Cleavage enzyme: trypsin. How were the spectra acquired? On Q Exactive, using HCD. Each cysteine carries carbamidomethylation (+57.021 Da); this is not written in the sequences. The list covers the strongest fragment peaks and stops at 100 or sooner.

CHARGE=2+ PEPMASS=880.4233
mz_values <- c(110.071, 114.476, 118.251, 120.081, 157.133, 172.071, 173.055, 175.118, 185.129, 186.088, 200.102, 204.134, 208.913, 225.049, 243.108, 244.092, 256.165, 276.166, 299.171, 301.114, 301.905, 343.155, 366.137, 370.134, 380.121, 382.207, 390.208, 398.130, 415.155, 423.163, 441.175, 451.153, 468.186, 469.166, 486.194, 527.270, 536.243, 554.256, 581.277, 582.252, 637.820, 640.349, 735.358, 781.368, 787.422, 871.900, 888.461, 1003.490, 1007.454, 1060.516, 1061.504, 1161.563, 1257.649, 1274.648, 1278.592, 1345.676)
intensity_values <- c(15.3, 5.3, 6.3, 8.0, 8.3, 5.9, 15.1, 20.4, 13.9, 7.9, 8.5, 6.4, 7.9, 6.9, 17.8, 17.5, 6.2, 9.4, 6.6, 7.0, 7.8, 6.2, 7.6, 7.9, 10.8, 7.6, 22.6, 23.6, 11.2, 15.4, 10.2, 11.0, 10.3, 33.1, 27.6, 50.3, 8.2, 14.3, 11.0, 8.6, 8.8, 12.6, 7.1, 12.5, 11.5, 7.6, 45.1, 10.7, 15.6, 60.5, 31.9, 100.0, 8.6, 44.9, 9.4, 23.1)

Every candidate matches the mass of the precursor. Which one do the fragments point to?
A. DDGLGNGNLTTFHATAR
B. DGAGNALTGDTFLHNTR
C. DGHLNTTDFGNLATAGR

Option B. b and y ions matched to peaks: 1 for A, 19 for B and 2 for C.

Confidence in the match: 0.99
Annotated peaks:
110.07	immonium H
120.08	immonium F
157.13	int(AL-CO)
172.07	int(GN)
173.06	b(2)
175.12	y(1)
185.13	int(AL)
186.09	int(NA)
243.11	int(AGN)
244.09	b(3)
276.17	y(2)
299.17	int(NAL)
301.11	b(4)
390.21	y(3)
398.13	b(5)-NH3
415.16	b(5)
468.19	b(6)-H2O
469.17	b(6)-NH3
486.19	b(6)
527.27	y(4)
581.28	y(10)++
582.25	b(7)-NH3
637.82	y(11)++
640.35	y(5)
787.42	y(6)
871.90	p-NH3++
888.46	y(7)
1003.49	y(8)
1060.52	y(9)
1161.56	y(10)
1274.65	y(11)
1345.68	y(12)